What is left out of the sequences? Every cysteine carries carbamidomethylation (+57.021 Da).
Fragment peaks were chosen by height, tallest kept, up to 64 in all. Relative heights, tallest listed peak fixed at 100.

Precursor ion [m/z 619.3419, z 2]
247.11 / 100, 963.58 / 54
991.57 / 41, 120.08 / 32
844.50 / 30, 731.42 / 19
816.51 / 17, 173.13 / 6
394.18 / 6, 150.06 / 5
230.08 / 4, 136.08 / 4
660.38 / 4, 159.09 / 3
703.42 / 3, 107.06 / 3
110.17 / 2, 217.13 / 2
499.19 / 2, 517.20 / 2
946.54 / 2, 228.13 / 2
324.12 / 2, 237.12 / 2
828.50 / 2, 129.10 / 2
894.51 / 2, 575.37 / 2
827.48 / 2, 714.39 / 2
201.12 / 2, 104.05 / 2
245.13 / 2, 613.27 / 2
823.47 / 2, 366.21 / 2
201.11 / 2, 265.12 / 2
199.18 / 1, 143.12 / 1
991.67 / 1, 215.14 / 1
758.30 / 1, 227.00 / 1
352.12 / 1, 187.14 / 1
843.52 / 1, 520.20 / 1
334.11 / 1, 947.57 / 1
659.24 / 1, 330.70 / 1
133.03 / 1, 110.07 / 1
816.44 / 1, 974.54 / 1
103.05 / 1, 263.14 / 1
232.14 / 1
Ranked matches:
- RAVYIGALFPM (99%)
PTMs: none
Calculated monoisotopic mass: 1236.6689 Da
Precursor error: +0.3 ppm
Backbone bonds with an ion: 5 of 10
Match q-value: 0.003
Precursor neutral mass: 1236.669 Da
Residues whose order the peaks leave open: R1-G6
Identified fragments:
- 104.05: immonium M
- 120.08: immonium F
- 136.08: immonium Y
- 150.06: y1
- 217.13: internal FP-CO
- 245.13: internal FP
- 247.11: y2
- 263.14: internal VY
- 330.70: b6 2+
- 366.21: b7 2+
- 394.18: y3
- 660.38: b6
- 703.42: a7
- 714.39: b7-NH3
- 731.42: b7
- 816.51: a8
- 827.48: b8-NH3
- 844.50: b8
- 963.58: a9
- 974.54: b9-NH3
- 991.57: b9

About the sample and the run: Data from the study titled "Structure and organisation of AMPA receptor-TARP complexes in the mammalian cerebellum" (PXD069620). Species sampled: Sus scrofa domesticus. Native AMPA receptor complexes were purified from pig cerebellar synaptosomes with a GluA4-selective nanobody and analysed by label-free semi-quantitative proteomics to define core subunit and auxiliary subunit (TARP) composition. Triplicate purifications compared digitonin solubilisation, solubilisation with LMNG, and digitonin solubilisation after immunodepletion of GluA2. Synaptosomes were solubilised in digitonin or LMNG, with optional anti-GluA2 pre-depletion, then GluA4 complexes were purified by nanobody. Eluates were reduced, alkylated and trypsin-digested, then desalted on stage tips. Nano-LC C18 Q Exactive Plus DDA top15; MaxQuant LFQ/iBAQ. The digest was prepared with trypsin. Instrument: Q Exactive Plus (fragmentation by HCD).